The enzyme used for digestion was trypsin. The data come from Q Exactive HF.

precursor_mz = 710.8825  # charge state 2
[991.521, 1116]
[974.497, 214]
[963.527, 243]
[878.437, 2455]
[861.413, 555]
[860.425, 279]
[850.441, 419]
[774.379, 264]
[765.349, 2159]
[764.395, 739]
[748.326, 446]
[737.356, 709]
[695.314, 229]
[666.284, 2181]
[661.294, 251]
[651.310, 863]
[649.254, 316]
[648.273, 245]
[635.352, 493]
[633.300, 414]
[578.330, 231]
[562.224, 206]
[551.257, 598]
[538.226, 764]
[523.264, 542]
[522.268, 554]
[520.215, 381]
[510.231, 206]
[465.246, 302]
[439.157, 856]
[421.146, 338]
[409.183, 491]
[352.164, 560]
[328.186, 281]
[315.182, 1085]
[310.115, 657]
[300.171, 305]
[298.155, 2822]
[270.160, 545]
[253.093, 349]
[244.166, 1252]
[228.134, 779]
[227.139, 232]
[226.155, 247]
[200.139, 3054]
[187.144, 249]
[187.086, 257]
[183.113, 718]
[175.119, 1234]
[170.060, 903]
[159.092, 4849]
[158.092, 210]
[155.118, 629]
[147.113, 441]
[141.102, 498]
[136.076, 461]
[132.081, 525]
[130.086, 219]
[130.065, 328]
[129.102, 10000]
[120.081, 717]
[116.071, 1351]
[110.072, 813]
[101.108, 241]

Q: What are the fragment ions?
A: 159.092: imm(W); 200.139: a(2)+; 878.437: b(8)+; 666.284: b(6)+; 765.349: b(7)+; 116.071: y(1)+; 244.166: y(2)+; 991.521: b(9)+; 315.182: int WK; 439.157: int EGHD; 110.072: imm(H); 228.134: b(2)+; 737.356: a(7)+; 310.115: int GHD; 551.257: b(5)+; 352.164: int HDV; 861.413: b(8)-NH3+; 523.264: a(5)+; 409.183: int GHDV; 748.326: b(7)-NH3+; 850.441: a(8)+; 253.093: int HD; 649.254: b(6)-NH3+; 300.171: int LW; 465.246: int HDVL; 328.186: int DVL; 860.425: b(8)-H2O+; 226.155: y(2)-H2O+; 648.273: b(6)-H2O+; 963.527: a(9)+; 101.108: imm(K); 227.139: y(2)-NH3+; 974.497: b(9)-NH3+

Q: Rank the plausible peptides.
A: NIEGHDVLLWKP
Certainty: 99%

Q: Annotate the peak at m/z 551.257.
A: mz=551.257; ion=b(5)+; description=the first 5 residues (NIEGH), charge 1+

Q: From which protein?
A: Uncharacterized N-acetyltransferase SAV1176 (SAV1176, Q931T2), residues 135 to 146.